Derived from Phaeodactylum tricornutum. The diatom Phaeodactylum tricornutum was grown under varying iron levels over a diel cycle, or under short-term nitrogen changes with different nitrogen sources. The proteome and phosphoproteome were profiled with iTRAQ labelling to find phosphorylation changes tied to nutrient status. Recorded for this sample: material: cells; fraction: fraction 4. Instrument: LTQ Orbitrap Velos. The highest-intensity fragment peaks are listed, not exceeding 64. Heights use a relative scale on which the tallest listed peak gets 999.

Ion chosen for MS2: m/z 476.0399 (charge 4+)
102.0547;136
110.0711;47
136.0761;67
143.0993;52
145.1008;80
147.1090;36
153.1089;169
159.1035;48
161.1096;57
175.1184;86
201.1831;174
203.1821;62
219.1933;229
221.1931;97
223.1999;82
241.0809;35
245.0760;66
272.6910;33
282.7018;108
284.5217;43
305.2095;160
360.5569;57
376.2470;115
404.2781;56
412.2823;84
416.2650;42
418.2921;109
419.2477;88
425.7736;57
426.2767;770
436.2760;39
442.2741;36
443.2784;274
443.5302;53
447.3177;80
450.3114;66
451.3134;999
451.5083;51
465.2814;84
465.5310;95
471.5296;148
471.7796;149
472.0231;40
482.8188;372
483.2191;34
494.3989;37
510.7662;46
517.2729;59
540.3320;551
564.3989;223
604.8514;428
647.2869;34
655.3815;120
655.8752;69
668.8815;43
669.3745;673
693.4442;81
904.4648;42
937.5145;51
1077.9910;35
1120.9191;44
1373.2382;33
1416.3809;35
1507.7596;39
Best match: [+304.2054]-NK[+304.2054]LDEELK[+304.2054] - 0.99
Modifications: an iTRAQ 8-plex tag on the N-terminus, an iTRAQ 8-plex tag on K2 and an iTRAQ 8-plex tag on K8
Elemental formula: C63[13C]21H145N20[15N]3O25
Mass error: -4.9 ppm
Observed mass: 1900.130 Da
Peak annotations: 102.0547 [imm(E)] | 245.0760 [int(DE)] | 282.7018 [y(2)^2] | 305.2095 [whole tag] | 419.2477 [b(1)] | 426.2767 [b(2)^2] | 451.3134 [y(1)] | 471.5296 [precursor-H2O^4] | 471.7796 [precursor-NH3^4] | 472.0231 [precursor-NH3^4+i] | 482.8188 [b(3)^2] | 540.3320 [b(4)^2] | 564.3989 [y(2)] | 604.8514 [b(5)^2] | 669.3745 [b(6)^2] | 693.4442 [y(3)] | 937.5145 [y(5)]